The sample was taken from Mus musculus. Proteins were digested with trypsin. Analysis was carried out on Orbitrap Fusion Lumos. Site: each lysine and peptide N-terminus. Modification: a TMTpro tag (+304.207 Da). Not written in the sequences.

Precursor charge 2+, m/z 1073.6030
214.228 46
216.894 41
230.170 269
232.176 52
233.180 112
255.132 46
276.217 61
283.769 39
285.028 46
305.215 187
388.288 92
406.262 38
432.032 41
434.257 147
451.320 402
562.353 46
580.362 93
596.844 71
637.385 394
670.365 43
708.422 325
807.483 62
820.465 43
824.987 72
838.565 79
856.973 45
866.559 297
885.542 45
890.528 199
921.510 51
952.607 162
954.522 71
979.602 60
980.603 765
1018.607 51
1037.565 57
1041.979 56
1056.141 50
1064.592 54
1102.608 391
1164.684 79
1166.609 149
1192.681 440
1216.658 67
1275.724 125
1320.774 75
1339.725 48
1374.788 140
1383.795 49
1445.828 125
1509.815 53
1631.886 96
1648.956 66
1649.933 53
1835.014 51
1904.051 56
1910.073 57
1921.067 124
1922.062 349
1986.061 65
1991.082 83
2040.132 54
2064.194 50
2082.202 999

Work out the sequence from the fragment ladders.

The precursor ion (m/z 1073.6030, charge 2+) has a neutral mass of 2145.191 Da.

In the y series, reading runs from the C-terminus and begins at water plus a proton (19.018):
y1 451.320: +432.302 = K(+304.21)
y2 580.362: +129.042 = E
y3 637.385: +57.023 = G
y4 708.422: +71.037 = A
y5 807.483: +99.061 = V
y6 954.522: +147.039 = M(+15.99)
y8 1166.609: +212.087 = perhaps D + P (order unknown)
Beyond the last y ion, up to the whole peptide (MH+): 979.59 = residues not identified by this step

Starting from a proton (1.007), the b series reads from the N-terminus:
b1 434.257: +433.250 = E with the terminal +304.21
b2 866.559: +432.302 = K(+304.21)
b3 980.603: +114.044 = N
b5 1192.681: +212.078 = perhaps D + P (order unknown)
b6 1339.725: +147.044 = M(+15.99)
b8 1509.815: +170.090 = perhaps A + V, or G + L/I (order unknown)
Delta (MH+ - H2O - last b): 618.37 = perhaps K(+304.21) + W (order unknown)

What the steps support is EKN<gap 212.078>M(+15.99)VAGEK; they leave the rest open.

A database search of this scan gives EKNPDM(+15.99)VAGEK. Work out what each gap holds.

212.078 Da is PD, whose residues add up to 212.080.
The whole peptide comes to 2145.192 Da, against 2145.191 measured.

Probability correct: 0.99
Ion assignments: cleaved tag = 305.22 | a1 = 406.26 | b1 = 434.26 | y1 = 451.32 | y2-H2O = 562.35 | y2 = 580.36 | b5 2+ = 596.84 | y3 = 637.39 | b6 2+ = 670.37 | y4 = 708.42 | y5 = 807.48 | a2 = 838.57 | y10 2+ = 856.97 | b2 = 866.56 | y6-CH4SO = 890.53 | a3 = 952.61 | y6 = 954.52 | b3 = 980.60 | parent-H2O 2+ = 1064.59 | y8-CH4SO = 1102.61 | a5 = 1164.68 | y8 = 1166.61 | b5 = 1192.68 | b6-CH4SO = 1275.72 | b6 = 1339.73 | b7-CH4SO = 1374.79 | b8-CH4SO = 1445.83 | b8 = 1509.82 | b10-CH4SO = 1631.89 | y10-CH4SO = 1648.96